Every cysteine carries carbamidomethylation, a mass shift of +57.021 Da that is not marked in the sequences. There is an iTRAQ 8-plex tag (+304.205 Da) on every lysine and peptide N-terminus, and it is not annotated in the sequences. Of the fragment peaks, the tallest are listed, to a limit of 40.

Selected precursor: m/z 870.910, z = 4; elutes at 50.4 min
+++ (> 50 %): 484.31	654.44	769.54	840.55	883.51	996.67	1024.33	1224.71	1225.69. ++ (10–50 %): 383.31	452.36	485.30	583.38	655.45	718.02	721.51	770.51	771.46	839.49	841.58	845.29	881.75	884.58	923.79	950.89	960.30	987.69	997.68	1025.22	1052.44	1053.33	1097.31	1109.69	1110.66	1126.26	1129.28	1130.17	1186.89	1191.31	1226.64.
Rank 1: FLSCALIDPTHEGTAEGM[+15.9949]ENM[+15.9949]ADAVTHAR (99%)
Molecular formula: C138[13C]7H230N41[15N]O51S3
Theoretical neutral mass: 3479.6062 Da
Bonds covered: 15 of 28
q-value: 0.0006
Protein: Golgi brefeldin A resistant guanine nucleotide exchange factor 1 (Gbf1, F1M8X9)
Observed mass: 3479.611 Da
Order not fixed by the main ion series: L2-A5, P9-E12, G13-E16, E19-M21, H27-R29
What each peak is: y3 at 383.31, y4 at 484.31, y5 at 583.38, y6 at 654.44, y7 at 769.54, y8 at 840.55, y13^2+ at 718.02, y21^2+ at 1129.28, y22^2+ at 1186.89, b1 at 452.36, b5 at 883.51, b6 at 996.67, b7 at 1109.69, b8 at 1224.71, b12^2+ at 845.29, b16^2+ at 1024.33, b17^2+ at 1052.44, b18^2+ at 1126.26, y4 isotope at 485.30, y6 isotope at 655.45, y7 isotope at 770.51, y8 isotope at 841.58, b5 isotope at 884.58, b6 isotope at 997.68, b7 isotope at 1110.66, b8 isotope at 1225.69

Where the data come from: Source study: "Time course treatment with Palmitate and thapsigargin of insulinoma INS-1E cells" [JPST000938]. organism=Rattus rattus. Sample conditions: material: INS-1E insulinoma cells; strain: INS-1E. The digesting enzyme was trypsin. Data were collected with CID fragmentation on LTQ Orbitrap Velos. Fragment m/z values are accurate only to about 0.5.